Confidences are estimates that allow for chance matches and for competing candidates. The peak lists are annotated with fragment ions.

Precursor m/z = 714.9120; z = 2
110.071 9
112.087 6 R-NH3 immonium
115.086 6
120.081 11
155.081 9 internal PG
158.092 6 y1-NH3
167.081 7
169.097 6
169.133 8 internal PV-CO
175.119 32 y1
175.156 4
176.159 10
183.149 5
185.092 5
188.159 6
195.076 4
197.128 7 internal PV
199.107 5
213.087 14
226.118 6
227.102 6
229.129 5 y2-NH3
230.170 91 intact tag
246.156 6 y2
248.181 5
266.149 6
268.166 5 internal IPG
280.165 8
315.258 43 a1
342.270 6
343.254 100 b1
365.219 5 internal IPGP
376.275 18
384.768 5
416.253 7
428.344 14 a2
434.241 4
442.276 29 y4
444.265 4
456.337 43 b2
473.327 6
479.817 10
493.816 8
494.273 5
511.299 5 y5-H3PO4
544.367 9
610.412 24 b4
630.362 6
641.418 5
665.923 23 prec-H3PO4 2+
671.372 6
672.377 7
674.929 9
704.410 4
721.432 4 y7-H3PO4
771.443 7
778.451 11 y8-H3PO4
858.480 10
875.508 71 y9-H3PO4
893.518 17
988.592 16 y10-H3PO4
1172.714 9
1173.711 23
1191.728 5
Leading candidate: (+229.16)-LIPGPLS(+79.97)PVAR (confidence 99%)
Elemental formula: C60[13C]4H111N15[15N]O18P
Calculated mass: 1427.8104 Da
Intensity explained: 64%
Backbone bonds with an ion: 6 of 10
Species: Homo sapiens
Neutral mass: 1427.809 Da
Order not fixed by the main ion series: P3-G4, P5-S7, P8-V9

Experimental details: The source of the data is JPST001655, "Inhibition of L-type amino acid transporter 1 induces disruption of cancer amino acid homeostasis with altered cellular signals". The sample was taken from Homo sapiens. Conditions of this sample: material: biliary tract cancer cells; strain: KKU-213; time: 30 min; extract: Fe(III)-IMAC phosphopeptide enrichment. The peptides come from proteins digested with trypsin. Run on Q Exactive.